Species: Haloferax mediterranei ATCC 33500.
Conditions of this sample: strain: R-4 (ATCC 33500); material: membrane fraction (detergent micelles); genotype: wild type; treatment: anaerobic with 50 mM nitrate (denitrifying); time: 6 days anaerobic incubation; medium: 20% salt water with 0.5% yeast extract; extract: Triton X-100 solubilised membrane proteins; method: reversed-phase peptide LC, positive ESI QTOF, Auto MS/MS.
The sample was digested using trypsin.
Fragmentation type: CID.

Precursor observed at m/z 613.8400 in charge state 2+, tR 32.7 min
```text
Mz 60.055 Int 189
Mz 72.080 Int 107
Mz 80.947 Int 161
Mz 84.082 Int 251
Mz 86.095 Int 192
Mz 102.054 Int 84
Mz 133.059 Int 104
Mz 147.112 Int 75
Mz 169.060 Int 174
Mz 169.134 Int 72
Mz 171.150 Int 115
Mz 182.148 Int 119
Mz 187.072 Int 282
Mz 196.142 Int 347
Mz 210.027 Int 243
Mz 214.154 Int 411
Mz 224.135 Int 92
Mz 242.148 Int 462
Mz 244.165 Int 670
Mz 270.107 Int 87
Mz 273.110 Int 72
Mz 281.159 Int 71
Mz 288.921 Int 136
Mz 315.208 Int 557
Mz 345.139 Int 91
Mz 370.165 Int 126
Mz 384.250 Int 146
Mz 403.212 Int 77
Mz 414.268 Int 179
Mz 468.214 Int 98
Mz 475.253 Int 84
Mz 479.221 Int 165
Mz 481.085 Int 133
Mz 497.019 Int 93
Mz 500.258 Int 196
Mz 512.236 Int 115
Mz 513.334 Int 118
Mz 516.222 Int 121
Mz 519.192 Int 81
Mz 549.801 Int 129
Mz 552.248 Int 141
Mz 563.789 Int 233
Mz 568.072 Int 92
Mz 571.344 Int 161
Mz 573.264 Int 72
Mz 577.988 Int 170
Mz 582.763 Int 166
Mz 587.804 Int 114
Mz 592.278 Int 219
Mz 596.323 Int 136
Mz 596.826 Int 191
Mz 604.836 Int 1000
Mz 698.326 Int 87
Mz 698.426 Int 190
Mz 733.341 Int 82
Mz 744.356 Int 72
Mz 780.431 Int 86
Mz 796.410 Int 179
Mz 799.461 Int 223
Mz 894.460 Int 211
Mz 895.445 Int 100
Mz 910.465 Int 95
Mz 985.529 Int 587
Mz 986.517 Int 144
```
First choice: QIGETGQVVAPK
Confidence: high
Elemental formula: C53H91N15O18
Theoretical neutral mass: 1225.6667 Da
Precursor error: -1.0 ppm
Matched intensity: 54%
Bonds covered: 9 of 11
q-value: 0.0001
Protein's organism: Haloferax mediterranei
Order not fixed by the main ion series: G3-E4, G6-Q7
Assigned peaks:
ion	m/z
immonium V	72.080
immonium K-NH3	84.082
immonium L/I	86.095
immonium E	102.054
y1	147.112
GE-H2O internal	169.060
GE internal	187.072
a2	214.154
b2-H2O	224.135
b2	242.148
y2	244.165
b3-H2O	281.159
y3	315.208
GETG internal	345.139
y4	414.268
b5-NH3	512.236
y5	513.334
y11(2+)	549.801
prec-H2O(2+)	604.836
y7	698.426
y8	799.461
b9-H2O	894.460
b9-NH3	895.445
y10	985.529